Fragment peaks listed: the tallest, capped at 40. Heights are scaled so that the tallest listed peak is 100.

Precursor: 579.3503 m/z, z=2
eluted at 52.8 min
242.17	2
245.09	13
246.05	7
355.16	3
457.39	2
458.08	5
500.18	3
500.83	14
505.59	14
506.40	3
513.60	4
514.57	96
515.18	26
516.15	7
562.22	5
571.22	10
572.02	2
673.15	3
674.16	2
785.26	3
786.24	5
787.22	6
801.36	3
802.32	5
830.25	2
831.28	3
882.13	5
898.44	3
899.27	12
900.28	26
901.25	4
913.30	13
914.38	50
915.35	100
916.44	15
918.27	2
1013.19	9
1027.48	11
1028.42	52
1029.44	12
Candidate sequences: {"KLSWGDLIIL": "99%"}
Elemental formula: C56H92N12O14
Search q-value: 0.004
Species: Halobacterium salinarum
Assigned peaks:
b(2)	242.17
y(2)	245.09
b(4)	515.18
b(4) 13C	516.15
parent-17^2	571.22
y(8)-18	898.44
b(8)	913.30
y(8)	916.44

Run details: Organisms in this study: Halobacterium salinarum and Homo sapiens. The study monitors systematic precursor mass shifts in high-resolution LC-MS/MS proteomics data, using tryptic digests of Halobacterium salinarum NRC-1 lysates, including a gas vesicle-depleted lysate, and human lung adenocarcinoma cell line lysates. This run is a gas vesicle-depleted lysate of H. salinarum NRC-1. Cells lysed; gas vesicles removed by flotation and ultracentrifugation (GV-depleted lysate); proteins trypsin-digested, C18 spin-column cleanup; LC-MS/MS on LTQ-Orbitrap XL, SEQUEST search. Sample details: strain: NRC-1; material: gas vesicle-depleted cell lysate; medium: complex Halobacterium medium with trace metals (CM+). Proteins were subjected to digestion with trypsin. Which fragmentation method? CID. Fragment m/z values are accurate only to about 0.5.